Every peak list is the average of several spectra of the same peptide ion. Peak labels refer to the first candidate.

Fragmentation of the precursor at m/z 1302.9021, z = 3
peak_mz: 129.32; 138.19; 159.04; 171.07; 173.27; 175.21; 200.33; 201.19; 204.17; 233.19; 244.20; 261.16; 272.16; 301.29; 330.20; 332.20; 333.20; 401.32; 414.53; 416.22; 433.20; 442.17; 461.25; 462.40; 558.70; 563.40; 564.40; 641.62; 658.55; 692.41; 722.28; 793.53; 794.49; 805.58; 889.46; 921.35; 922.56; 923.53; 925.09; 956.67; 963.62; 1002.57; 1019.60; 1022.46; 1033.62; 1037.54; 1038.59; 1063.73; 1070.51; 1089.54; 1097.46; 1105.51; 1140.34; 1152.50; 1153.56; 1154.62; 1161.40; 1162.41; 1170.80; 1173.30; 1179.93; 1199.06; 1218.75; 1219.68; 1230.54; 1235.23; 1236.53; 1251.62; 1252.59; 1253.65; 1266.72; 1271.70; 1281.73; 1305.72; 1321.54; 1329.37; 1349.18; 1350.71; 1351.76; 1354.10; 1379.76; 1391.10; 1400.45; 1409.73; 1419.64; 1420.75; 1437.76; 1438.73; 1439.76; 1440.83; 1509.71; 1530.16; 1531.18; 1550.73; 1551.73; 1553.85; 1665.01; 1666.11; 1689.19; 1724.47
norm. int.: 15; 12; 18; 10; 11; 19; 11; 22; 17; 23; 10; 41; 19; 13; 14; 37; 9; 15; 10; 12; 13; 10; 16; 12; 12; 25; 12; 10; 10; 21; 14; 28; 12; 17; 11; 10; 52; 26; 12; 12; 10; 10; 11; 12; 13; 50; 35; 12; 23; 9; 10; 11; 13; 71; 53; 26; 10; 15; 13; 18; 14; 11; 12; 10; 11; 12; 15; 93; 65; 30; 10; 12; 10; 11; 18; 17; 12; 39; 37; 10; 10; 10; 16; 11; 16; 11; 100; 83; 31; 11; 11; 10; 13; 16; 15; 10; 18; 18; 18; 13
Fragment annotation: 1437.76: y13, 1251.62: y11, 1438.73: y13 13C, 1152.50: y10, 1153.56: y10 13C, 922.56: y8, 1037.54: y9, 261.16: b2, 1350.71: y12, 1351.76: y12 13C, 332.20: b3, 1038.59: y9 13C, 793.53: y7 or b14++, 923.53: y8 13C, 563.40: y5, 233.19: a2, 692.41: y6, 175.21: y1, 1665.01: y15, 1321.54: a12, 159.04: W immonium, 1666.11: y15 13C, 461.25: b4, 1550.73: y14, 1551.73: y14 13C, 433.20: a4, 564.40: y5 13C
Potential peptides:
1. MEAEASTENEC[Carbamidomethyl]PVHLDNEWNISVVDDETETSSIR, 99%
Mods: carbamidomethylation on C11; Molecular formula: C160H248N44O66S2; Calculated monoisotopic mass: 3905.6844 Da; Share of listed intensity explained: 49%; Backbone bonds with an ion: 14 of 33

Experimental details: The specimen is from Zea mays. Precursor fragmentation: HCD. The fragment scans are low resolution (about ±0.5 m/z).